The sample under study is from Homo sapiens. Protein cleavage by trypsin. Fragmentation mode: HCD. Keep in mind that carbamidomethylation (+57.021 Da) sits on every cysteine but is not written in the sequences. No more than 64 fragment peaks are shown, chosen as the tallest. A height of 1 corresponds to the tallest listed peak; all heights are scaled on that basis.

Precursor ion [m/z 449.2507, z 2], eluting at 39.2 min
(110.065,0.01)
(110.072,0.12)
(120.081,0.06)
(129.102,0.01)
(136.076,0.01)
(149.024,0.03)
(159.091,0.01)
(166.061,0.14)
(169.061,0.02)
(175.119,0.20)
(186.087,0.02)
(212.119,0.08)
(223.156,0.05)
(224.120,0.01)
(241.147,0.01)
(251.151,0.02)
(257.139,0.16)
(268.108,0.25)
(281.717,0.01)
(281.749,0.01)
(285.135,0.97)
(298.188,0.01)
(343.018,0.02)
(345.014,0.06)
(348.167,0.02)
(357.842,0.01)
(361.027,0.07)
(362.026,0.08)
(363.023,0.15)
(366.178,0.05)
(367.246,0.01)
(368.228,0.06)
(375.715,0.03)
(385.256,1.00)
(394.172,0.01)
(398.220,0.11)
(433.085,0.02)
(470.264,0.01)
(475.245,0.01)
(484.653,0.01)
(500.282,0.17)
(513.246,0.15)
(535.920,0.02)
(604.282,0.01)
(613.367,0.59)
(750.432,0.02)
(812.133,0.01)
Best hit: FHIDPLR [near certain]
Modified residues: none
Molecular formula: C42H64N12O10
Theoretical neutral mass: 896.4868 Da
Precursor mass error: +0.0 ppm
Protein match: Protocadherin Fat 4 (FAT4, Q6V0I7)
Position in protein: 2513-2519
Protein's organism: Homo sapiens
Identified fragments:
175.119 y_1 +R
385.256 y_3 +PL
500.282 y_4 +D
613.367 y_5 +I
750.432 y_6 +H
375.715 y_6²⁺
285.135 b_2 +FH
398.220 b_3 +I
513.246 b_4 +D
367.246 y_3-H2O
368.228 y_3-NH3
257.139 a_2
223.156 HI-CO internal
251.151 HI internal
366.178 HID internal
110.072 imm H
120.081 imm F